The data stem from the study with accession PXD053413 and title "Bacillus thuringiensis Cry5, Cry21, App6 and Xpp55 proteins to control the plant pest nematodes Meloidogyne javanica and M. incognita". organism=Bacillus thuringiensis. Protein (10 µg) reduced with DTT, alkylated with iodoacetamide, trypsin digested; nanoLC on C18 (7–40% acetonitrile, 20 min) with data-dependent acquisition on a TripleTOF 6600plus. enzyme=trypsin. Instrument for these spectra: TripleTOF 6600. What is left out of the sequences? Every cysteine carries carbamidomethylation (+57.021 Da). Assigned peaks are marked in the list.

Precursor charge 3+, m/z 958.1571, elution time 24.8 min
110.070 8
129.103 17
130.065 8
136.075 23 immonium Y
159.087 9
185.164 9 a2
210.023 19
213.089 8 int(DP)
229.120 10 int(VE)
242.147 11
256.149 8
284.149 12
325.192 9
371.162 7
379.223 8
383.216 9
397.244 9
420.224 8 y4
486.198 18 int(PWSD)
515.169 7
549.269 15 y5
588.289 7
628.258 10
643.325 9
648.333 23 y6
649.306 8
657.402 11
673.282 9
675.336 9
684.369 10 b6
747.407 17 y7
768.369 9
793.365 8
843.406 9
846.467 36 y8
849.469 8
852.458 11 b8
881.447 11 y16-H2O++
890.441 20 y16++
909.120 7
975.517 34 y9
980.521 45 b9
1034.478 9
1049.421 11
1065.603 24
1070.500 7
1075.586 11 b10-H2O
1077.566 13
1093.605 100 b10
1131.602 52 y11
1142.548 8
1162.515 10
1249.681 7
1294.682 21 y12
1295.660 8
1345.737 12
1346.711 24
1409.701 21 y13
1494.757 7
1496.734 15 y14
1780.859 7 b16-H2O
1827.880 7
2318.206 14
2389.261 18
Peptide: VIAERDPAQLPWSDYGVEVVVESTGR (99%)
Formula: C127H198N34O42
Calculated monoisotopic mass: 2871.4403 Da
Mass error: +3.2 ppm
Matched intensity: 55%